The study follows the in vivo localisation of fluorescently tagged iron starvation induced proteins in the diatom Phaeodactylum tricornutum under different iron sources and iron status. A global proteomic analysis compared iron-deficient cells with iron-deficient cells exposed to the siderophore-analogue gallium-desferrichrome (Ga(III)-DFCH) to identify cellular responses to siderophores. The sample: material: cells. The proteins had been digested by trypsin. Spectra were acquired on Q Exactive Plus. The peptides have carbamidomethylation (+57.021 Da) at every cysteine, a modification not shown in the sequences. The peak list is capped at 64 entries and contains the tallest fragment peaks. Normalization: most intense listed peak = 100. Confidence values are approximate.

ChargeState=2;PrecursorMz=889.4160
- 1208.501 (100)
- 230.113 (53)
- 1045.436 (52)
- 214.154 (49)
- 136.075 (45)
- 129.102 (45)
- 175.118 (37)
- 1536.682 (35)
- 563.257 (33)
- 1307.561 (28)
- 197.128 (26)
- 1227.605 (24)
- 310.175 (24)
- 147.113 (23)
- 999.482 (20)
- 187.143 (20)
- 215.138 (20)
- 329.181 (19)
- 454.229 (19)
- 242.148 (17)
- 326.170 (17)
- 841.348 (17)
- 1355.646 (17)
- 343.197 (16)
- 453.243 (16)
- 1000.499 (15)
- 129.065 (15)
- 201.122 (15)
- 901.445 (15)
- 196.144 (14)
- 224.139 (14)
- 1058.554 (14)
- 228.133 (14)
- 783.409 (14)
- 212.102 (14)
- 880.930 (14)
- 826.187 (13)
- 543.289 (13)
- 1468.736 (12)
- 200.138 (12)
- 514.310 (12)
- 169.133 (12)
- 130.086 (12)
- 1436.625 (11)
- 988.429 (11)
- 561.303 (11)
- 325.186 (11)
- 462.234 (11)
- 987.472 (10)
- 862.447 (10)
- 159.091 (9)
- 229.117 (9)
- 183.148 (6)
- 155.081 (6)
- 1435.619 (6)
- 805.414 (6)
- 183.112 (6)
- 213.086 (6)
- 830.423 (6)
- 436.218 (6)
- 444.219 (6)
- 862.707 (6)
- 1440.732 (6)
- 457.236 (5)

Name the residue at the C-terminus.
It is arginine (R).

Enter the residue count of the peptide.
Its length is 14 residues.

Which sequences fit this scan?
QITQVYGFYDECVR [99%]

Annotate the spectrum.
175.12 y1; 563.26 y4; 841.35 y6; 1045.44 y8; 1208.50 y9; 1307.56 y10; 1435.62 y11; 1536.68 y12; 242.15 b2; 343.20 b3; 224.14 b2-H2O; 325.19 b3-H2O; 326.17 b3-NH3; 453.24 b4-H2O; 454.23 b4-NH3; 214.15 a2; 187.14 int. IT-CO; 197.13 int. IT-H2O; 200.14 int. QV-CO; 212.10 int. TQ-H2O; 215.14 int. IT; 228.13 int. QV; 230.11 int. TQ; 329.18 int. TQV; 136.08 Y immonium
Likely co-fragmented peptide: RPLFPGDSEIDQLYK (2+), giving 147.11 y1; 310.18 y2; 514.31 b4; 783.41 b7; 999.48 b9; 1355.65 b12; 1468.74 b13